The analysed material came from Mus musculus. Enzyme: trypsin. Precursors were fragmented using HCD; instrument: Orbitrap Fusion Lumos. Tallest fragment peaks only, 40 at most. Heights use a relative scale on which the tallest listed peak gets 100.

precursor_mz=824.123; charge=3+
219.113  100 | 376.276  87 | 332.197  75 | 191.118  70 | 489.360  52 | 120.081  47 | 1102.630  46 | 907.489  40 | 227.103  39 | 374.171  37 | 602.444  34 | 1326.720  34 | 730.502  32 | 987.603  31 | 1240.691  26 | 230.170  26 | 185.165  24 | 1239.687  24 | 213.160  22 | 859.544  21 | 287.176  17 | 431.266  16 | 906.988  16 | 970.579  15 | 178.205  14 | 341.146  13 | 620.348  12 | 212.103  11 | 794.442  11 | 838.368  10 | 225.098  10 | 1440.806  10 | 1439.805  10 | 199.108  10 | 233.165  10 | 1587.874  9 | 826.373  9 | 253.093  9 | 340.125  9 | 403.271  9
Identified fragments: 376.276 y1, 489.360 y2, 602.444 y3, 730.502 y4, 859.544 y5, 987.603 y6, 1102.630 y7, 1239.687 y8, 620.348 y8^2, 1326.720 y9, 1439.805 y10, 906.988 y13^2, 219.113 b2, 332.197 b3, 431.266 b4, 970.579 y6-NH3, 191.118 a2, 403.271 a4, 185.165 internal IV-CO, 199.108 internal PE-CO, 212.103 internal NP, 213.160 internal IV, 225.098 internal SH, 227.103 internal PE, 253.093 internal HD, 340.125 internal SHD, 341.146 internal NPE, 374.171 internal PEF, 120.081 imm F, 230.170 whole tag, 1240.691 y8 isotope, 1440.806 y10 isotope
Assignment: AFIVLNPEFLSHDQEQLIK[TMT6plex], 99%
PTMs: a TMT 6/10/11-plex tag on K19; Calculated mass: 2469.3471 Da; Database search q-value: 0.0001; Protein match: Acyl-coenzyme A synthetase ACSM1, mitochondrial (Acsm1, Q91VA0); Neutral mass: 2469.347 Da